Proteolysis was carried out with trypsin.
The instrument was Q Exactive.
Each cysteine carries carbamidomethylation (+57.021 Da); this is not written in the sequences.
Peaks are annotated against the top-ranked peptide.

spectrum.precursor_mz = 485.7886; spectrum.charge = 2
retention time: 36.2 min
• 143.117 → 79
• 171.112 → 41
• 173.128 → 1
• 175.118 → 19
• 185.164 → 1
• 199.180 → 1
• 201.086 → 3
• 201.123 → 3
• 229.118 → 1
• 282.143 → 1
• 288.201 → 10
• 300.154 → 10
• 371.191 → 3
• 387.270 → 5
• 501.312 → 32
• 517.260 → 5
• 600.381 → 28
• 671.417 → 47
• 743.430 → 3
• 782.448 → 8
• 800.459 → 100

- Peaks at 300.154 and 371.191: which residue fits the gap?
  Gap of 71.037 observed, consistent with residue mass 71.037 for alanine (A).

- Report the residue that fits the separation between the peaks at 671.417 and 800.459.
  Measured gap 129.042 versus residue mass 129.043: a match to glutamate (E).

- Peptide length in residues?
  Residues: 9.

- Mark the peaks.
  143.12: a2
171.11: b2
175.12: y1
201.09: EA internal
201.12: VE-CO internal
229.12: VE internal
282.14: b3-H2O
288.20: y2
300.15: b3
371.19: b4
387.27: y3
501.31: y4
600.38: y5
671.42: y6
782.45: y7-H2O
800.46: y7

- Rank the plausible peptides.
  AVEAVNVLR (99%)

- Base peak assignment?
  Peak at m/z 800.459, assigned y7: the last 7 residues (EAVNVLR), charge 1+.

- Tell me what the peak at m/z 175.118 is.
  Assignment for m/z 175.118: y1, i.e. the last residue (R), charge 1+.

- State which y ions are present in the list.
  y1, y2, y3, y4, y5, y6 and y7.

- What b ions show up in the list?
  b2, b3 and b4.